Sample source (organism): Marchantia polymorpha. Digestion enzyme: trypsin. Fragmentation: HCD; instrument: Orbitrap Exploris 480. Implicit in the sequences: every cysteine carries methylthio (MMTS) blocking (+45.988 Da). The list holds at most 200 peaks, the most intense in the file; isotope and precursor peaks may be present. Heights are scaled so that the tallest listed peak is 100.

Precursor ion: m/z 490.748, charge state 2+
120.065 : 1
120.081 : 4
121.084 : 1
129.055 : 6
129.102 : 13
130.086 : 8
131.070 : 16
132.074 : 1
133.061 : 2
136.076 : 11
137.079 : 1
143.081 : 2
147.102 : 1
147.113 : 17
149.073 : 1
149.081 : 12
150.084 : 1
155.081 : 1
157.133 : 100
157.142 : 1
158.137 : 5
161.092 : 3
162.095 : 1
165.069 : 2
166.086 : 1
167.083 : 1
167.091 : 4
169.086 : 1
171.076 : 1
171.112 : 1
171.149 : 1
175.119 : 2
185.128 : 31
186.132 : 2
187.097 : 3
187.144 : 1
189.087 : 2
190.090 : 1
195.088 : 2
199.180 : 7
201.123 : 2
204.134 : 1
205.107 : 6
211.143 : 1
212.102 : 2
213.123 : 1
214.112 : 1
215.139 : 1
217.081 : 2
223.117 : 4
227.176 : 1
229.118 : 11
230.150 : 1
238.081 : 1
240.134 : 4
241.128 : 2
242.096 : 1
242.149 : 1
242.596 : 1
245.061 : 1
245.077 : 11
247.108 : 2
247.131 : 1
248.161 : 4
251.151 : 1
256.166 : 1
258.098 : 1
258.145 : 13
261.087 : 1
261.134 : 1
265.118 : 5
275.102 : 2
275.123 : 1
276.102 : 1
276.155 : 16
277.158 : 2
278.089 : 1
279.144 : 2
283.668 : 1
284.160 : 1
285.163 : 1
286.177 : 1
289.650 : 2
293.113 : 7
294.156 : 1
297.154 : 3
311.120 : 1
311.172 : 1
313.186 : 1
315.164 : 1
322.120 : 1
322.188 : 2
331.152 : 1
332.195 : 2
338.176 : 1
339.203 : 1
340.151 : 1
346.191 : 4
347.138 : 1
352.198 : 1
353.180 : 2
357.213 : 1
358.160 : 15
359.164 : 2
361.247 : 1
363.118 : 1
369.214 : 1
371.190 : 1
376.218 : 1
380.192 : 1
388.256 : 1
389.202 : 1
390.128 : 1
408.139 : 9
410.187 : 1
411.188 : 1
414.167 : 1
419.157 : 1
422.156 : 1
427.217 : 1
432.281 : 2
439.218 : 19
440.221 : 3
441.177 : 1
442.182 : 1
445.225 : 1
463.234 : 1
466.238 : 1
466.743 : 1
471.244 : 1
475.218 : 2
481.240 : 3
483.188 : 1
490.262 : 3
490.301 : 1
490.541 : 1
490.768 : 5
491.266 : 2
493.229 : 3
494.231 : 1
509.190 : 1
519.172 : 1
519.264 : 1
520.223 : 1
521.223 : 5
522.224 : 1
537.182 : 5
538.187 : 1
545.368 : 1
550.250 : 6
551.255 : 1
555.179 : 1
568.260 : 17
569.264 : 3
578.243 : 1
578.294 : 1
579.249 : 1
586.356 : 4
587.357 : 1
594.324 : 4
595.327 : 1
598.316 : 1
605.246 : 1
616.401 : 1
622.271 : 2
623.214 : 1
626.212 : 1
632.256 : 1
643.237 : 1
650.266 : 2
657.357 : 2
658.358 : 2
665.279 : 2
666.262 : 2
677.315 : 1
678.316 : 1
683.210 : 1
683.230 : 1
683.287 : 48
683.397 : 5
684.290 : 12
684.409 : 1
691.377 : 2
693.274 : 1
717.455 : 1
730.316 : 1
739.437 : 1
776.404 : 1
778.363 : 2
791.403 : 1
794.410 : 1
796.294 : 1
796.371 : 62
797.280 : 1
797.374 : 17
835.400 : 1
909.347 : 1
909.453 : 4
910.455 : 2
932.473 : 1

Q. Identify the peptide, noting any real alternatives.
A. ALIDEYEK
P(correct): 99%

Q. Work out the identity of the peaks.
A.
129.102 y(1)-H2O
130.086 y(1)-NH3
136.076 immonium Y
137.079 immonium Y 13C
147.113 y(1)
157.133 a(2)
158.137 a(2) 13C
185.128 b(2)
186.132 b(2) 13C
199.180 internal LI-CO
201.123 internal ID-CO
217.081 internal DE-CO
227.176 internal LI
229.118 internal ID
245.077 internal DE
258.145 y(2)-H2O
265.118 internal EY-CO
275.102 internal EY-H2O
276.155 y(2)
277.158 y(2) 13C
293.113 internal EY
340.151 internal IDE-H2O
358.160 internal IDE
359.164 internal IDE 13C
390.128 internal DEY-H2O
408.139 internal DEY
422.156 internal EYE
439.218 y(3)
440.221 y(3) 13C
471.244 internal LIDE
521.223 internal IDEY
522.224 internal IDEY 13C
537.182 internal DEYE
538.187 internal DEYE 13C
550.250 y(4)-H2O
551.255 y(4)-H2O 13C
568.260 y(4)
569.264 y(4) 13C
665.279 y(5)-H2O
666.262 y(5)-NH3
683.287 y(5)
684.290 y(5) 13C
778.363 y(6)-H2O
796.371 y(6)
797.374 y(6) 13C
909.453 y(7)
910.455 y(7) 13C